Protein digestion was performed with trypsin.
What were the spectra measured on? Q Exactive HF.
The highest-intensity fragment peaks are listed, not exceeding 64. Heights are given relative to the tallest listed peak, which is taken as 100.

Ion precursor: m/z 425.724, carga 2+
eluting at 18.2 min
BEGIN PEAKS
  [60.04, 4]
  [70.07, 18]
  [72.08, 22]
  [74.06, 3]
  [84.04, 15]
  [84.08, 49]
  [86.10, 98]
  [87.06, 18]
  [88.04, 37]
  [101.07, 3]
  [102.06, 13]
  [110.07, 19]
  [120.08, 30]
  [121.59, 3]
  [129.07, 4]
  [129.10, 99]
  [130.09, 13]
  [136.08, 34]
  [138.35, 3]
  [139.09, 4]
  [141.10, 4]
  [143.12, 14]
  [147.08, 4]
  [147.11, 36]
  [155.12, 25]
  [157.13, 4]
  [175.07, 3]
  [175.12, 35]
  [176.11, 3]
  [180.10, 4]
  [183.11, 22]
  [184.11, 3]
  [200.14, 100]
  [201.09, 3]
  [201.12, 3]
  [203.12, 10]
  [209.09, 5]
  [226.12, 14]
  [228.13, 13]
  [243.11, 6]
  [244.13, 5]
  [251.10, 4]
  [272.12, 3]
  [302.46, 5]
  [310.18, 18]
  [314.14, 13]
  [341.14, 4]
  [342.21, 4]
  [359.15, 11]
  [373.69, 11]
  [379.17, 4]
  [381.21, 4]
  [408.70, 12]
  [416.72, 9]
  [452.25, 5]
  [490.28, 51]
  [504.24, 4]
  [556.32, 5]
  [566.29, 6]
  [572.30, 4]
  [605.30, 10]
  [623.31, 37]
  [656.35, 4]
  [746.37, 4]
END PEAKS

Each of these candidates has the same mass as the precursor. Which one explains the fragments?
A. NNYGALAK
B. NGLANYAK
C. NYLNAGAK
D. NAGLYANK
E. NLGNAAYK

Pick E, NLGNAAYK.

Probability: 0.99
Peak assignments:
  84.08 Imm-K-17
  86.10 Imm-L/I
  87.06 a1
  129.10 y1-18
  130.09 y1-17
  136.08 Imm-Y
  147.11 y1
  200.14 a2
  228.13 b2
  243.11 int. GNA
  310.18 y2
  314.14 int. GNAA
  381.21 y3
  416.72 precursor-18^2
  452.25 y4
  566.29 y5
  623.31 y6